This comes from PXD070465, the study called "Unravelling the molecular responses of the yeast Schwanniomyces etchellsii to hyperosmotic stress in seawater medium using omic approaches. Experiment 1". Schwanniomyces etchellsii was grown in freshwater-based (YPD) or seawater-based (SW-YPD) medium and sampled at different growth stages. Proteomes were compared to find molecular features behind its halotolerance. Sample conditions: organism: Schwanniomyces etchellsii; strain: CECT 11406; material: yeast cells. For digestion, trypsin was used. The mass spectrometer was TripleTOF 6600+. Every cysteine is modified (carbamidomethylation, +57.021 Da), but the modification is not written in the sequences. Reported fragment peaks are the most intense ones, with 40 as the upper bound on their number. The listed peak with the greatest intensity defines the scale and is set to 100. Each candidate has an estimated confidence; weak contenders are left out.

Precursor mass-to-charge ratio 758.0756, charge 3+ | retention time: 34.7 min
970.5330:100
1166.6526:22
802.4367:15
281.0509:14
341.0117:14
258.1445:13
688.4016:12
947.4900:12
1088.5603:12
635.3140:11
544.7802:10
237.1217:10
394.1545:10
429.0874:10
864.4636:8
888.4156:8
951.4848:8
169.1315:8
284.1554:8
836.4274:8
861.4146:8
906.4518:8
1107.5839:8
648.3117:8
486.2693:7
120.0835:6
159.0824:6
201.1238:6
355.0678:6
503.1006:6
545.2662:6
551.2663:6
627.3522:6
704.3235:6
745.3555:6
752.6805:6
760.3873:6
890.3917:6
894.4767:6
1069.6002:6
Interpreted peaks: 802.4367 [y7+] | 970.5330 [y9+ +PA] | 1069.6002 [y10+ +V] | 1166.6526 [y11+ +P] | 627.3522 [y12++ +S] | 394.1545 [b3+ +TYE] | 635.3140 [b5+ +LQ] | 906.4518 [b8+ +SLA] | 486.2693 [y4-NH3+] | 704.3235 [b6-H2O+] | 1088.5603 [b10-H2O+] | 237.1217 [a2+] | 201.1238 [int(SL)]
Peptide call: TYELQSLAISPVPADALSQLR (confidence 0.90)
Modified residues: none
Error: -2.7 ppm
Backbone bonds with an ion: 8 of 20
Observed mass: 2271.205 Da
Stretches of unproven order: T1-E3, L4-Q5, S6-A8, P13-A14, D15-R21